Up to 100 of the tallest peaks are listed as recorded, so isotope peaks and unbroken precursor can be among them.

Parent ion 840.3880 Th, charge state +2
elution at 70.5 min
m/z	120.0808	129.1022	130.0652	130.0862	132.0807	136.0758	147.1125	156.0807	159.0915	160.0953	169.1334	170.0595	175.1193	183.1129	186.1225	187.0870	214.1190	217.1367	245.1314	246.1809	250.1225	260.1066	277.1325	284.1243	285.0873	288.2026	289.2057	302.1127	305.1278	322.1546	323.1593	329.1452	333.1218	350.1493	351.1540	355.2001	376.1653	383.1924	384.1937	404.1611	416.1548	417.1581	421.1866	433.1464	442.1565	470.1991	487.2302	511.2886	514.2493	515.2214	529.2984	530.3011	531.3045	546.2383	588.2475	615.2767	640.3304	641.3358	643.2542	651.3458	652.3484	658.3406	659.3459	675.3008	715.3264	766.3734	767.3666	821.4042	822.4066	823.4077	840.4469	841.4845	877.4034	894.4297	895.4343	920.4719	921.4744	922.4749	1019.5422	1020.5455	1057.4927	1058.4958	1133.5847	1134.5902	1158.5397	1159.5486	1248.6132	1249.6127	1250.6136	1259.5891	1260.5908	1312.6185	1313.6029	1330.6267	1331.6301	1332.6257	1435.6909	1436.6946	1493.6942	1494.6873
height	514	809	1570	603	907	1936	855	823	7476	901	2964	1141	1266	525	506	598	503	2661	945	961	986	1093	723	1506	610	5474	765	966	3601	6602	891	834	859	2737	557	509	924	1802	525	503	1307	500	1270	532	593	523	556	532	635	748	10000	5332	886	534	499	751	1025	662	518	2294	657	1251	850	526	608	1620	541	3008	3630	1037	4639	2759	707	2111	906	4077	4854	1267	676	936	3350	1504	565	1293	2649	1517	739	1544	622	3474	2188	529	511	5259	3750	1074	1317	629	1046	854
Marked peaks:
- y1, 175.1193
- y2, 288.2026
- y5, 651.3458
- y6, 766.3734
- y7, 894.4297
- y8, 1057.4927
- y9, 1158.5397
- y10, 1259.5891
- y11, 1330.6267
- y12, 1493.6942
- b2, 350.1493
- b3, 421.1866
- y7-NH3, 877.4034
- y11-H2O, 1312.6185
- y11-NH3, 1313.6029
- a2, 322.1546
- imm. F, 120.0808
- imm. Y, 136.0758
- imm. W, 159.0915
- imm. W isotope, 160.0953
- y2 isotope, 289.2057
- a2 isotope, 323.1593
- b2 isotope, 351.1540
- y5 isotope, 652.3484
- y7 isotope, 895.4343
- y8 isotope, 1058.4958
- y9 isotope, 1159.5486
- y10 isotope, 1260.5908
- y11 isotope, 1331.6301
- y11 2nd isotope, 1332.6257
- y12 isotope, 1494.6873
ID: WYATTYQDFTDLR
Probability: 99%
Chemical formula: C78H106N18O24; Intensity explained: 41%; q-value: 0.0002; Protein's organism: Segatella baroniae; Neutral mass: 1678.761 Da; Order taken from the database: F9-D11
Apparently also in the isolation window: LMWDNVVYEPGEVK (2+), giving y1 147.1125, b2 245.1314, y2 246.1809, y5 529.2984, b4 546.2383, y6 658.3406, y7 821.4042, y8 920.4719, y9 1019.5422, y10 1133.5847, y11 1248.6132

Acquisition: Origin (species): Segatella baroniae B14. Recorded for this sample: strain: B14; material: cells; medium: M2-B. For digestion, trypsin was used. These are HCD spectra acquired on Q Exactive HF.